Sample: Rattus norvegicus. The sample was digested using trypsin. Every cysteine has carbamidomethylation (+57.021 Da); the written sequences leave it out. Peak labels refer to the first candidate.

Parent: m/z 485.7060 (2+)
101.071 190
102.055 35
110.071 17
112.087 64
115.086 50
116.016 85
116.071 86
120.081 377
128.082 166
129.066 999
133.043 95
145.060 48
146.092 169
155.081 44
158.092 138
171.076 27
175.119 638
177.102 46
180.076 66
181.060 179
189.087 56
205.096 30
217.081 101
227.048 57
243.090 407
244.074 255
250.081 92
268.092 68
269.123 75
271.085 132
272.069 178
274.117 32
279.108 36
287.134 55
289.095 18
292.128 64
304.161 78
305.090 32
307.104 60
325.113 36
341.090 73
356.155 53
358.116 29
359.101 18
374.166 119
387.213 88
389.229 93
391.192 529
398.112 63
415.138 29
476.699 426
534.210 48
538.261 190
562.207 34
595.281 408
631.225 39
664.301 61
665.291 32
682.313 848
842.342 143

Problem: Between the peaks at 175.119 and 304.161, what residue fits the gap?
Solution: Subtraction gives 129.042, which matches the residue mass of glutamate (E) (129.043).

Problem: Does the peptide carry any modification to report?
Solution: No modification to report.

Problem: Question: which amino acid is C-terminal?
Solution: Arginine, i.e. R.

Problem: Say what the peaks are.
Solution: 175.119 [y1]; 304.161 [y2]; 391.192 [y3]; 538.261 [y4]; 595.281 [y5]; 682.313 [y6]; 842.342 [y7]; 289.095 [b2]; 158.092 [y1-NH3]; 287.134 [y2-NH3]; 374.166 [y3-NH3]; 664.301 [y6-H2O]; 665.291 [y6-NH3]; 271.085 [b2-H2O]; 272.069 [b2-NH3]; 358.116 [b3-H2O]; 359.101 [b3-NH3]; 415.138 [b4-H2O]; 562.207 [b5-H2O]; 101.071 [a1]; 476.699 [parent-H2O²⁺]; 145.060 [internal-SG]; 177.102 [internal-GF-CO]; 189.087 [internal-SE-CO]; 205.096 [internal-GF]; 217.081 [internal-SE]; 274.117 [internal-SGF-H2O]; 292.128 [internal-SGF]; 305.090 [internal-CSG]; 102.055 [immonium E]; 112.087 [immonium R-NH3]; 120.081 [immonium F]; 133.043 [immonium C(cam)]

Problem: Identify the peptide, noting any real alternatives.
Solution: QCSGFSER (high, 99%)

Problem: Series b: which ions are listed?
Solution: b2.

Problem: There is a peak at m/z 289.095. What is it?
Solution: mz=289.095; ion=b2; description=the first 2 residues (QC), charge 1+

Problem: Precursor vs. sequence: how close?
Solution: Using the theoretical m/z of 485.7060, one obtains an error of 0.0 ppm.